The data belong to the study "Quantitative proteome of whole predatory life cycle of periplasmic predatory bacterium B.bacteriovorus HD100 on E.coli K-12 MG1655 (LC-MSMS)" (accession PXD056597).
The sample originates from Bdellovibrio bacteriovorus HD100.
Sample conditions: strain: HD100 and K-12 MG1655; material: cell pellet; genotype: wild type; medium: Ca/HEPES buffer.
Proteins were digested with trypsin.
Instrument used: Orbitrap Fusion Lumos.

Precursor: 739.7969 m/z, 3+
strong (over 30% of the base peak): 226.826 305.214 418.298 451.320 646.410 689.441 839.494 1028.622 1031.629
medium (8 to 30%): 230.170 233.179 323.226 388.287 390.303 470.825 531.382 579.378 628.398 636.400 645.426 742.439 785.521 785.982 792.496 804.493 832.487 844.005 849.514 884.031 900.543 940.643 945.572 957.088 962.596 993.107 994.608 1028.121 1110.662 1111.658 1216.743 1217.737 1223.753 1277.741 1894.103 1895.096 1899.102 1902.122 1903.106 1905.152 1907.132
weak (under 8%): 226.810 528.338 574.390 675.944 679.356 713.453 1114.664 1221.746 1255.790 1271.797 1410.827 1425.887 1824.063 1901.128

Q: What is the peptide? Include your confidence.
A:
* [TMTpro]-LLNFGLSLDGK[TMTpro]K[TMTpro], probability 0.99

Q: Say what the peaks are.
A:
1031.63,b7-H2O
418.30,b1
451.32,y1
305.21,whole tag
531.38,b2
470.83,y3++
390.30,a1
945.57,b6-NH3
832.49,b5-NH3
1277.74,b9
645.43,b3
900.54,y11++
849.51,b5
962.60,b6
940.64,y3
884.03,b11++
792.50,b4
628.40,y6++
844.01,y10++
713.45,y8++
1255.79,y6
1425.89,y8
528.34,y4++

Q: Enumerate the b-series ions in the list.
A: b1, b2, b3, b4, b5, b6, b9 and b11.

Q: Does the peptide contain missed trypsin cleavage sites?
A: The count is 1, after K11.

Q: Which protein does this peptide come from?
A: Pseudouridylate synthase (rsuA2, Q6MLP0), residues 166 to 177.

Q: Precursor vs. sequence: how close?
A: Using the theoretical m/z of 739.7978, one obtains an error of -1.2 ppm.